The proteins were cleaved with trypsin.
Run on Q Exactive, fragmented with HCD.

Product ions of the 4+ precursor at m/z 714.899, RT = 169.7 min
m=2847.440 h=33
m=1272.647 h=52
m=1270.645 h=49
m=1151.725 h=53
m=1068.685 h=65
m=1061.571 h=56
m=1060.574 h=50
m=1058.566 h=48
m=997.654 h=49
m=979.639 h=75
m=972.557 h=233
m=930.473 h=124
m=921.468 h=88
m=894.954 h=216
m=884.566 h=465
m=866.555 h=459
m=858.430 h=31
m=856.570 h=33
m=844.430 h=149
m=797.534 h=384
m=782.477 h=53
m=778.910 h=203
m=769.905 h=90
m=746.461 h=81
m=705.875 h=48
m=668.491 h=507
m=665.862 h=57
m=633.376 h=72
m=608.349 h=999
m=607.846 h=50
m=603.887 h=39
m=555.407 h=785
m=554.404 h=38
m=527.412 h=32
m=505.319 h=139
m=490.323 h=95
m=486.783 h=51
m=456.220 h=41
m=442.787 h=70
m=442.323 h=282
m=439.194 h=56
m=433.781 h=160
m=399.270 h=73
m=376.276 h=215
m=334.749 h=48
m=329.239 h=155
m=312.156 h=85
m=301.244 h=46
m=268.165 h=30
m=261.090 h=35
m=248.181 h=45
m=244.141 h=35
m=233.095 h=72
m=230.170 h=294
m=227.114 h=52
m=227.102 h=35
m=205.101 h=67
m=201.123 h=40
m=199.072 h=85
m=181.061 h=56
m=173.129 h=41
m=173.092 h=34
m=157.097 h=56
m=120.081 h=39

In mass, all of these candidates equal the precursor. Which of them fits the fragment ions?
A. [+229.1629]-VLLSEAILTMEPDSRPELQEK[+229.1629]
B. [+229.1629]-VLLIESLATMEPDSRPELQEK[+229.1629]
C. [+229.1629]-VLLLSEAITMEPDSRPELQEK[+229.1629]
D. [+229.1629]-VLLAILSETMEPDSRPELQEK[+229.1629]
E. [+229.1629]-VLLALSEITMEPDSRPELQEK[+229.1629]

B. Number of matched b and y ions: 15 for A, 20 for B, 17 for C, 15 for D and 15 for E.

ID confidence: firm, 99%
Matched peaks:
173.092: internal-AT
173.129: internal-SL-CO
201.123: internal-SL
205.101: internal-TM-CO
227.102: internal-EP
230.170: whole tag
233.095: internal-TM
244.141: internal-SR
261.090: internal-ME
301.244: a1
329.239: b1
376.276: y1
442.323: b2
456.220: internal-PDSR
486.783: y6^2
505.319: y2
527.412: a3
555.407: b3
608.349: y8^2
633.376: y3
665.862: y9^2
668.491: b4
705.875: y10-NH3^2
746.461: y4
769.905: y11-H2O^2
778.910: y11^2
797.534: b5
844.430: y12^2
856.570: a6
866.555: b6-H2O
884.566: b6
894.954: y13^2
921.468: y14-H2O^2
930.473: y14^2
972.557: y6
979.639: b7-H2O
997.654: b7
1068.685: b8
1151.725: b9-H2O